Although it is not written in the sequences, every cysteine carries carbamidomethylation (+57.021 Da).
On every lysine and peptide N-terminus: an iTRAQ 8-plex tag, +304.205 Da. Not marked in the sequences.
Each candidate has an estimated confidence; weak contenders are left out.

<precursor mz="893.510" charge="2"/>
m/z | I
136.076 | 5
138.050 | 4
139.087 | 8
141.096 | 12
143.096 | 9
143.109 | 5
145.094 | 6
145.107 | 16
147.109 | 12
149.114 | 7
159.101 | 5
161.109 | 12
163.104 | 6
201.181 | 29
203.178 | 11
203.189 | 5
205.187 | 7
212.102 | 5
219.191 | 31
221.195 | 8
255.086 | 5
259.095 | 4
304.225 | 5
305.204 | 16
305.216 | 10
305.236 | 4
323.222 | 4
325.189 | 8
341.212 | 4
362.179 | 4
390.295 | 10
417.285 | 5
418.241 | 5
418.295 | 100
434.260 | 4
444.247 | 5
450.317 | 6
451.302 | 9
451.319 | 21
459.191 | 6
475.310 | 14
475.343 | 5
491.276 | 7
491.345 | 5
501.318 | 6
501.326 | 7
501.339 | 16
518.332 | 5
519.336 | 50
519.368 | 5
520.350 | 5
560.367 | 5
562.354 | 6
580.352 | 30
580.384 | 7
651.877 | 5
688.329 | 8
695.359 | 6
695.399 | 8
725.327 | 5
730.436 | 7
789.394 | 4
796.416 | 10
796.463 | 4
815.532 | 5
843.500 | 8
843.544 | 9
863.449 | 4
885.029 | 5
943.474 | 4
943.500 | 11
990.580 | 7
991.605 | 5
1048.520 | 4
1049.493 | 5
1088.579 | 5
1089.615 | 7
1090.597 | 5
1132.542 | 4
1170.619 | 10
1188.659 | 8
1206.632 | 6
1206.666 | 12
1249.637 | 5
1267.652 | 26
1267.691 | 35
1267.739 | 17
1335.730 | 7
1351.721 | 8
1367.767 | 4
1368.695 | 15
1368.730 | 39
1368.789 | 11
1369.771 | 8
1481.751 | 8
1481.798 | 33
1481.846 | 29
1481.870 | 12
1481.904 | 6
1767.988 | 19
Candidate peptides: {"ITPNLFTDEK": 0.99}
PTMs: only the fixed ones; Chemical formula: C67[13C]14H132N18[15N]2O24; Theoretical neutral mass: 1785.0134 Da; Share of listed intensity explained: 37%; Bonds covered: 9 of 9; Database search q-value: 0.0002; Precursor neutral mass: 1785.005 Da
Identified fragments: 390.295 a1, 418.295 b1, 451.319 y1, 491.345 a2, 501.339 b2-H2O, 519.336 b2, 562.354 y2-H2O, 580.352 y2, 688.329 int PNLFTD, 695.399 y3, 730.436 b4, 943.500 y5, 990.580 b6, 1170.619 y7, 1188.659 b8-H2O, 1206.666 b8, 1267.691 y8, 1335.730 b9, 1351.721 y9-NH3, 1368.730 y9

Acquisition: Sampled organism(s): Arachis hypogaea. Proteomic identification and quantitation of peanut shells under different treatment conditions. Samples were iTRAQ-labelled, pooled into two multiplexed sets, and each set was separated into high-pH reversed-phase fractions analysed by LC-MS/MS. Conditions of this sample: run type: fraction series; material: shell; extract: high-pH reversed-phase peptide fraction; itraq channels: mixed treatment conditions. The enzyme used for digestion was trypsin. The instrument in this experiment was TripleTOF 5600.